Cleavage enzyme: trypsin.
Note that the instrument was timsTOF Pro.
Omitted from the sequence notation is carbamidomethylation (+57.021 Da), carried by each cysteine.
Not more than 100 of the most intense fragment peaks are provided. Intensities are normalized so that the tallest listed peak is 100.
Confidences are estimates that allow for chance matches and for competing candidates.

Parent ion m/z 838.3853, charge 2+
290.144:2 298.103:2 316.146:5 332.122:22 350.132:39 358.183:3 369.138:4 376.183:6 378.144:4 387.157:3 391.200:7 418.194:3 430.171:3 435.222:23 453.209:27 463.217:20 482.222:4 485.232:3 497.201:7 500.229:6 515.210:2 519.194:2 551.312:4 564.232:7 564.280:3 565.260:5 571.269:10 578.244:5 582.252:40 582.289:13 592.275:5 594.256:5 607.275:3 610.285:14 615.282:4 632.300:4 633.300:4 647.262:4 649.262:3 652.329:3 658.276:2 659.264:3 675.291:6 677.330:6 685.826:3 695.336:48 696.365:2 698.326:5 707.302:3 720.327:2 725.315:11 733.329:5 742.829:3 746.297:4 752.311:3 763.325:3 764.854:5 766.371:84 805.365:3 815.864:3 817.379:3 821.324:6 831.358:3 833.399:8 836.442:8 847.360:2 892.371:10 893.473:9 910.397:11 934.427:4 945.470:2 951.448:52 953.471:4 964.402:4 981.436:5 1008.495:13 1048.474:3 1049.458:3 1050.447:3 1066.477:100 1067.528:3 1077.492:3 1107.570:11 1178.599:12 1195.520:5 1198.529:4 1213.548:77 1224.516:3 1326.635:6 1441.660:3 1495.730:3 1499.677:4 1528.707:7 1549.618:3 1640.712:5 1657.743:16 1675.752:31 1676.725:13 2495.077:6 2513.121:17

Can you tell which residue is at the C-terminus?
Arginine, R.

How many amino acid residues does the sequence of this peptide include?
It contains 14 residues.

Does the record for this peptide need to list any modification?
None to report.

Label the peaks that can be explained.
290.144 -> y2 +DR; 453.209 -> y3 +Y; 582.252 -> y4 +E; 695.336 -> y5 +L; 766.371 -> y6 +A; 951.448 -> y8 +NA; 1066.477 -> y9 +D; 1213.548 -> y10 +F; 607.275 -> y10^2; 1326.635 -> y11 +L; 1441.660 -> y12 +D; 1528.707 -> y13 +S; 764.854 -> y13^2; 350.132 -> b3 +FSD; 463.217 -> b4 +L; 610.285 -> b5 +F; 725.315 -> b6 +D; 910.397 -> b8 +NA; 981.436 -> b9 +A; 564.232 -> y4-H2O; 677.330 -> y5-H2O; 934.427 -> y8-NH3; 1048.474 -> y9-H2O; 1049.458 -> y9-NH3; 1195.520 -> y10-H2O; 332.122 -> b3-H2O; 592.275 -> b5-H2O; 707.302 -> b6-H2O; 892.371 -> b8-H2O; 964.402 -> b9-NH3; 1077.492 -> b10-NH3; 435.222 -> a4; 582.289 -> a5; 1675.752 -> precursor

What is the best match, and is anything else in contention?
FSDLFDNAALEYDR (secure)

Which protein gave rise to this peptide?
Uncharacterized protein si:ch211-288g17.4 (si:ch211-288g17.4, A0A6P6LUS9, Carassius auratus), residues 168 to 181 (other genes whose proteins hold it: 5).

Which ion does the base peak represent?
The signal at m/z 1066.477 is annotated y9: the last 9 residues (DNAALEYDR), charge 1+.

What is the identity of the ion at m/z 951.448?
m/z 951.448 is identified as y8, representing the last 8 residues (NAALEYDR), charge 1+.

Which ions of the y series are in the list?
y2, y3, y4, y5, y6, y8, y9, y10, y11, y12 and y13.